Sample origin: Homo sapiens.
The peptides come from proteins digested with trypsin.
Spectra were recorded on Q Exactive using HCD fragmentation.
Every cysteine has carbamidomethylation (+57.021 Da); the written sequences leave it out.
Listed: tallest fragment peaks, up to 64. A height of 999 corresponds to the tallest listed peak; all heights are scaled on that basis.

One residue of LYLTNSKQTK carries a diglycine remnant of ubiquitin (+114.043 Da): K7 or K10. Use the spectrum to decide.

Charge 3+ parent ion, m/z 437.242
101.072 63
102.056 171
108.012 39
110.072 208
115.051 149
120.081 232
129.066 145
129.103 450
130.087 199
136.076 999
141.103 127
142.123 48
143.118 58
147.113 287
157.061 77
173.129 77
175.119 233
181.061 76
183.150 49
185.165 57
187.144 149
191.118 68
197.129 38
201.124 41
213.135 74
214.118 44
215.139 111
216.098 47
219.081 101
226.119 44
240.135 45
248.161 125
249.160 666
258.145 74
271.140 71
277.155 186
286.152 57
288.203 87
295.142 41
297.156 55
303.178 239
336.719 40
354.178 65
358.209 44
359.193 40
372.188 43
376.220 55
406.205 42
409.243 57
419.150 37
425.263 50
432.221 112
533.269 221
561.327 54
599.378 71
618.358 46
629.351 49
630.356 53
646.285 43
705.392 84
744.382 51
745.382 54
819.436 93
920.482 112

The modified site is K7, giving LYLTNSK(+114.04)QTK. Take y1 at 147.113, y2 at 248.161 and y3 at 376.220: this evidence fits K7 and not K10.

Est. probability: 0.99
Peak labels:
101.072 imm Q
129.103 y1-H2O
130.087 y1-NH3
136.076 imm Y
147.113 y1
248.161 y2
249.160 a2
277.155 b2
358.209 y3-H2O
359.193 y3-NH3
376.220 y3
618.358 y4
705.392 y5
819.436 y6
920.482 y7